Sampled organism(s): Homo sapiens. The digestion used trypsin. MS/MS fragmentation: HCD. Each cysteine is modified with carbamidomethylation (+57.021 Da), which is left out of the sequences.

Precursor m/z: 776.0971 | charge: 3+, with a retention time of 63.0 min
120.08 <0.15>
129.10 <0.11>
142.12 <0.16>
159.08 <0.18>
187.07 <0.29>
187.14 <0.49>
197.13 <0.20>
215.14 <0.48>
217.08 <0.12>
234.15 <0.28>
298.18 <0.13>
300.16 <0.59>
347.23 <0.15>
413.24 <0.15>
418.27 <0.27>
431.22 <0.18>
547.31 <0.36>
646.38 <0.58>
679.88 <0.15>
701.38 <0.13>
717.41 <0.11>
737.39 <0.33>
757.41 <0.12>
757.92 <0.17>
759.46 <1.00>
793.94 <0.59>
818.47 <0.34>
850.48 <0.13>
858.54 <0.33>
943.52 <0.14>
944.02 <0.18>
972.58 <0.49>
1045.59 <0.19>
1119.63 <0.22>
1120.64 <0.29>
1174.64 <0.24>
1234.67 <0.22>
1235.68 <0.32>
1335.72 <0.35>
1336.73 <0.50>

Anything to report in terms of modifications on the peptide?
No, none to report.

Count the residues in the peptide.
21 residues long.

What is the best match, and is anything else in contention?
1. GRARDAILDALENLTAEELKK | near certain

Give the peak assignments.
793.94 y14 2+, 300.16 internal DAI, 646.38 y5, 818.47 y7, 737.39 y13 2+, 1174.64 y10, 1045.59 y9, 944.02 y17 2+ isotope, 679.88 y12 2+, 413.24 internal DAIL, 943.52 y17 2+, 850.48 y15 2+, 129.10 y1-H2O, 717.41 y6

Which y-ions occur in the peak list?
y5, y6, y7, y9, y10, y12, y13, y14, y15 and y17.

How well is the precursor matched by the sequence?
The calculated m/z is 776.0957, so the error is +1.8 ppm.

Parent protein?
Apoptosis-associated speck-like protein containing a CARD (PYCARD, Q9ULZ3), residues 2 to 22.

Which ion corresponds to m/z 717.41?
m/z 717.41 corresponds to y6, i.e. the last 6 residues (AEELKK), charge 1+.